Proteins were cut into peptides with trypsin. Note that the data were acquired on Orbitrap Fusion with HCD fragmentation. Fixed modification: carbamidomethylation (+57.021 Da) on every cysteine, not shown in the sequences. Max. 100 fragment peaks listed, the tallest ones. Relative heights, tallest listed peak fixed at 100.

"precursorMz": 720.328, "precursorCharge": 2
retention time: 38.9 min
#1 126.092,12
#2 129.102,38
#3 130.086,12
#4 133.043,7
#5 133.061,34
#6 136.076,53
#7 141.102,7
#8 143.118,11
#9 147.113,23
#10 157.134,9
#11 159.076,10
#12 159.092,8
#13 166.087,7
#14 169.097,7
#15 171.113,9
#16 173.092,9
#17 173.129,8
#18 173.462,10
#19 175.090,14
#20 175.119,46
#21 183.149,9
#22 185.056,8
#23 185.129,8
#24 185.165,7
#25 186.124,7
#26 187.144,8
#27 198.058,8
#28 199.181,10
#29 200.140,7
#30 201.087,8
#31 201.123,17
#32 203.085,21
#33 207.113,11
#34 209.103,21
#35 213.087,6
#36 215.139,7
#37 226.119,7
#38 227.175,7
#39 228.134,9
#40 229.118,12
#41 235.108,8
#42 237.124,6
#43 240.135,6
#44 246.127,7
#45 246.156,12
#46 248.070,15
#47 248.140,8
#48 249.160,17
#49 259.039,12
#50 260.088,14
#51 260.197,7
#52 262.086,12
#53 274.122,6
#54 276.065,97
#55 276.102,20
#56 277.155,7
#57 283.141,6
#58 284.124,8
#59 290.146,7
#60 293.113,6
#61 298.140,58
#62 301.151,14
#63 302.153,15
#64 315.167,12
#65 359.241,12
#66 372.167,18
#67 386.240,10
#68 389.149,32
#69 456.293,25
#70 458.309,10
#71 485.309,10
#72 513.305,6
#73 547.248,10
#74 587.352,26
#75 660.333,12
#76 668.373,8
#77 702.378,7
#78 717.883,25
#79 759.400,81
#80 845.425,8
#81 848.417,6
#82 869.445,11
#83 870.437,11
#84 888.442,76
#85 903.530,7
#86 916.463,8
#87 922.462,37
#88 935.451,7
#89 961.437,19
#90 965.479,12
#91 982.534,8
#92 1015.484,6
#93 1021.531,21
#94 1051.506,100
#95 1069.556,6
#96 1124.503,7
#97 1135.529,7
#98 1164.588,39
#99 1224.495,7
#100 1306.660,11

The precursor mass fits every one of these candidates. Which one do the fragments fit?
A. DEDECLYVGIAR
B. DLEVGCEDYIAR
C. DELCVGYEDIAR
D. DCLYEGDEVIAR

D, i.e. DCLYEGDEVIAR. Tally of matched b and y ions: 3 for A, 4 for B, 4 for C and 12 for D.

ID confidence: very high
Peak identities: 175.119 = y1+ | 246.156 = y2+ | 359.241 = y3+ | 458.309 = y4+ | 587.352 = y5+ | 702.378 = y6+ | 759.400 = y7+ | 888.442 = y8+ | 1051.506 = y9+ | 1164.588 = y10+ | 276.065 = b2+ | 389.149 = b3+ | 870.437 = y8-H2O+ | 248.070 = a2+ | 133.043 = immonium C(cam) | 136.076 = immonium Y
Probable co-eluting peptide: MAVAESGMGIVEDK, 2+, precursor 718.84. Ions: 147.113 = y1+ | 203.085 = b2+ | 302.153 = b3+ | 848.417 = y8+ | 935.451 = y9+ | 1135.529 = y11+